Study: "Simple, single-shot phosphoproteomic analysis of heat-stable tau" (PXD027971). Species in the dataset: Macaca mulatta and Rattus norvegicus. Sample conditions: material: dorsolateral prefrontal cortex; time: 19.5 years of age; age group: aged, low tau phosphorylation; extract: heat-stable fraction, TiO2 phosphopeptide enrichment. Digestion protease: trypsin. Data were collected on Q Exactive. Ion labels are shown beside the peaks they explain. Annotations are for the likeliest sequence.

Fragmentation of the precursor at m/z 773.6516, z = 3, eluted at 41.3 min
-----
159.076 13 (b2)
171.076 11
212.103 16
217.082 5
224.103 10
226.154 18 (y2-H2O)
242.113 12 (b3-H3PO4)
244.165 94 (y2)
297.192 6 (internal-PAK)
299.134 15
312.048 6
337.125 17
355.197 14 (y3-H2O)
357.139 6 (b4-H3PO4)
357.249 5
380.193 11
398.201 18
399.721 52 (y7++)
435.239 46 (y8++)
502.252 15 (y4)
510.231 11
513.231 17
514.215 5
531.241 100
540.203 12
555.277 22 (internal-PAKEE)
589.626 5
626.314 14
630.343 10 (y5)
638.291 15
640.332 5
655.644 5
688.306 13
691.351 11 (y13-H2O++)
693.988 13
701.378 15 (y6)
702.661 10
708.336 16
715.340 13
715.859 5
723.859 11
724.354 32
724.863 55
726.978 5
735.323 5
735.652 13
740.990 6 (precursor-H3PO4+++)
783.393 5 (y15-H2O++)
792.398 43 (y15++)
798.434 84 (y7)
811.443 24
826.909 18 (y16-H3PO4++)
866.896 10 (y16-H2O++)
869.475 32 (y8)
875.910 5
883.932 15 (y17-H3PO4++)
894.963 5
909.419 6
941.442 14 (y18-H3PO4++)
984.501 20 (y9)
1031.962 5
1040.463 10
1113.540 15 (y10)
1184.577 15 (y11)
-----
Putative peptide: AST[+79.9663]DNS[+79.9663]PSSKAEDAPAKEEPK
Confidence in the match: favoured
Alternatives: AS[+79.9663]TDNS[+79.9663]PSSKAEDAPAKEEPK (outside chance); AST[+79.9663]DNSPSS[+79.9663]KAEDAPAKEEPK (outside chance)
Positional isomers that this scan does not fully resolve.
Precursor neutral mass: 2317.933 Da